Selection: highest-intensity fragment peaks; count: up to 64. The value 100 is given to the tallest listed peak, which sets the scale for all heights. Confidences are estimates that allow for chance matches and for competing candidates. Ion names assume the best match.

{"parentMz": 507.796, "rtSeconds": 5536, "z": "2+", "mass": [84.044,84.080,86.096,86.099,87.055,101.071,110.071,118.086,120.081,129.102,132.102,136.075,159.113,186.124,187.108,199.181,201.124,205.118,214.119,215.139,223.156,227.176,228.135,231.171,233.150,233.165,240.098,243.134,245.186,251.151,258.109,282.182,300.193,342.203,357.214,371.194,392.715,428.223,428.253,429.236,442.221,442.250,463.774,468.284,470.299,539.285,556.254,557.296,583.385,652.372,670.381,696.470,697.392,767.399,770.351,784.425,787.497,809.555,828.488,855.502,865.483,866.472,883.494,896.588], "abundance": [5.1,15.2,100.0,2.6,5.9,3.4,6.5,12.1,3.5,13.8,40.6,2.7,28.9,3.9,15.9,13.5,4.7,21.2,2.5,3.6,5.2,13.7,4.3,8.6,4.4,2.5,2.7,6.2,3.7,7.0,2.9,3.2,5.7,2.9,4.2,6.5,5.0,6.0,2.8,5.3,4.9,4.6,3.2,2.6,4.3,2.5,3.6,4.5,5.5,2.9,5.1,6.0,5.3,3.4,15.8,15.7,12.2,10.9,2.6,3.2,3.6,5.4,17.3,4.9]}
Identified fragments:
- 84.044: immonium E-18
- 86.096: immonium L/I
- 87.055: immonium N
- 101.071: immonium Q
- 132.102: y1
- 159.113: a2
- 186.124: internal-NV-28
- 187.108: b2
- 214.119: internal-NV
- 215.139: internal-LE-28
- 228.135: internal-LN
- 231.171: y2
- 240.098: internal-EQ-18
- 243.134: internal-LE
- 258.109: internal-EQ
- 282.182: b3-18
- 300.193: b3
- 342.203: internal-VLE
- 371.194: internal-LEQ
- 429.236: b4
- 539.285: b5-18
- 557.296: b5
- 652.372: b6-18
- 670.381: b6
- 697.392: y6-18
- 767.399: b7-17
- 784.425: b7
- 828.488: y7
- 855.502: a8
- 865.483: b8-18
- 866.472: b8-17
- 883.494: b8
Top candidate: SVLEQLNVI
Certainty: 99%
Other possibilities: none
Modified residues: none
Calculated mass: 1013.5757 Da
Cleavages seen: 7 of 8
Protein match: Clustered mitochondria protein homolog (CLUH, O75153)
Position in protein: 1232-1240
Residues the ladder does not order: S1-V2
Looks chimeric with: ILLKDILSV [z=2] - y1 118.086, y2 205.118, b2 227.176, b5 583.385, b6 696.470, y7 787.497, b7 809.555, b8 896.588

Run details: The sample was prepared from Homo sapiens. The sample: run type: fraction series; strain: SK-N-MC expressing HLA-A*02:01; material: cells; health: Ewing sarcoma; treatment: interferon gamma; dose: 100 IU/mL; time: 24 h; extract: HLA class I peptides (bb7.2 immunoprecipitation); fraction: 7. The peptides were measured without protease digestion. Instrument: Orbitrap Fusion; fragmentation: HCD.